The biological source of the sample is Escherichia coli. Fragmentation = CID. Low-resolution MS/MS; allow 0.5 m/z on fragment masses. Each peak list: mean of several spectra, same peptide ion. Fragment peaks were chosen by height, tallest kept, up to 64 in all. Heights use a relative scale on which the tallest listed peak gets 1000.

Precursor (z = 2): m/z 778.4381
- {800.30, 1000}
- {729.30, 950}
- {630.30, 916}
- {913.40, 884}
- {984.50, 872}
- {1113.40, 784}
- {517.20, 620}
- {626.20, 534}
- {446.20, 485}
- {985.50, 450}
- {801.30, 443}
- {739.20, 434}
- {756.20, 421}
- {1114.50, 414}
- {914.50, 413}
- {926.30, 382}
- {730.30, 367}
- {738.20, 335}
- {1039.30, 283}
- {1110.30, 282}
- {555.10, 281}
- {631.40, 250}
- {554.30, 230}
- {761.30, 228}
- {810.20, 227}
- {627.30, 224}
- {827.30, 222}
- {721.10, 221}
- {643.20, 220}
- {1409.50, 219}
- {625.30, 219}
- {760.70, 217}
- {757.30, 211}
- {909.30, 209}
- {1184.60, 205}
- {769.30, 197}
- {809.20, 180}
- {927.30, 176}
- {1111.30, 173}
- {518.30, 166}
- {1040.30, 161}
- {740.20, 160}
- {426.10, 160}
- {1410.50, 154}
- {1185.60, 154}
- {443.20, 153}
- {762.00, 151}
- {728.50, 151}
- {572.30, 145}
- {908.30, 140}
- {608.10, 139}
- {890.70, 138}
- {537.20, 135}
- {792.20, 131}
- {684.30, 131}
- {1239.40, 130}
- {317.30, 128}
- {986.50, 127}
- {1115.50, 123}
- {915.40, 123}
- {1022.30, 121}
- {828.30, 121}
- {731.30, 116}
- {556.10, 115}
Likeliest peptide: LGSNAEALAVIAEAVK
ID confidence: near certain, 99%
Modifications: none
Chemical formula: C68H118N18O23
Intensity explained: 87%
Residues whose order the peaks leave open: L1-N4, A14-V15
Peak identities: y3 (317.30); b5-NH3 (426.10); b5 (443.20); y4 (446.20); y5 (517.20); y5 iso1 (518.30); b6-NH3 (555.10); b6-NH3 iso1 (556.10); b6 (572.30); b7-H2O (625.30); b7-NH3 (626.20); b7-NH3 iso1 (627.30); y6 (630.30); y6 iso1 (631.40); b7 (643.20); y7 (729.30); y7 iso1 (730.30); b8-H2O (738.20); b8-NH3 (739.20); b8-NH3 iso1 (740.20); b8 (756.20); b8 iso1 (757.30); parent-H2O++ (769.30); y8 (800.30); y8 iso1 (801.30); b9-H2O (809.20); b9-NH3 (810.20); b9 (827.30); b9 iso1 (828.30); b10-H2O (908.30); b10-NH3 (909.30); y9 (913.40); y9 iso1 (914.50); b10 (926.30); b10 iso1 (927.30); y10 (984.50); y10 iso1 (985.50); b11-NH3 (1022.30); b11 (1039.30); b11 iso1 (1040.30); b12 (1110.30); b12 iso1 (1111.30); y11 (1113.40); y11 iso1 (1114.50); y12 (1184.60); y12 iso1 (1185.60); b13 (1239.40); b15 (1409.50); b15 iso1 (1410.50)